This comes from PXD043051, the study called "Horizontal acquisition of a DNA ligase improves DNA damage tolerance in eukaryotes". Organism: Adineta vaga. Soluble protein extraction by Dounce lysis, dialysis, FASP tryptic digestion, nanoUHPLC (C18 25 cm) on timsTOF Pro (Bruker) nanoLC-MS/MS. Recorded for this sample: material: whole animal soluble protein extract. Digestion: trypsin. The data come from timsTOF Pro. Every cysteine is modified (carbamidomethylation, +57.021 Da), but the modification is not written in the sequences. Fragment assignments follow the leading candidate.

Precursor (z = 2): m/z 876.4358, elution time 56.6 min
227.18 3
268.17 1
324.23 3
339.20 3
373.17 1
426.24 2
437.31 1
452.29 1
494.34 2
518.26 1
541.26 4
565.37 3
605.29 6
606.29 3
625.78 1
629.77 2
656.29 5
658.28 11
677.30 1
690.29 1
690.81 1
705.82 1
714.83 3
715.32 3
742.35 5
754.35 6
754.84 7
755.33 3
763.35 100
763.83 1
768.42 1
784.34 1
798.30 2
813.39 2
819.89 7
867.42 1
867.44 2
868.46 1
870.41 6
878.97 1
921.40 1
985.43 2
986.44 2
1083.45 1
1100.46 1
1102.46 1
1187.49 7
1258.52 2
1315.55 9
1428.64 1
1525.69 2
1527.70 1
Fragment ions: 518.26 [y4] | 605.29 [y5 +S] | 742.35 [y6 +H] | 813.39 [y7 +A] | 870.41 [y8 +G] | 985.43 [y9 +D] | 1100.46 [y10 +D] | 1187.49 [y11 +S] | 1258.52 [y12 +A] | 629.77 [y12 2+] | 1315.55 [y13 +G] | 658.28 [y13 2+] | 1428.64 [y14 +I] | 714.83 [y14 2+] | 1525.69 [y15 +P] | 763.35 [y15 2+] | 819.89 [y16 2+ +L] | 227.18 [b2 +LL] | 324.23 [b3 +P] | 437.31 [b4 +I] | 494.34 [b5 +G] | 565.37 [b6 +A] | 373.17 [y3-NH3] | 1083.45 [y10-NH3] | 705.82 [y14-H2O 2+] | 754.35 [y15-H2O 2+] | 754.84 [y15-NH3 2+] | 867.42 [precursor-H2O 2+] | 268.17 [int(PIG)] | 339.20 [int(PIGA)] | 426.24 [int(PIGAS)] | 541.26 [int(PIGASD)]
Peptide call: LLPIGASDDGAHSQNEK
Confidence in the match: very strong, 99%
Elemental formula: C73H118N22O28
Theoretical neutral mass: 1750.8486 Da
Matched intensity: 86%
Precursor neutral mass: 1750.857 Da
Cleavage: one end was not made by the enzyme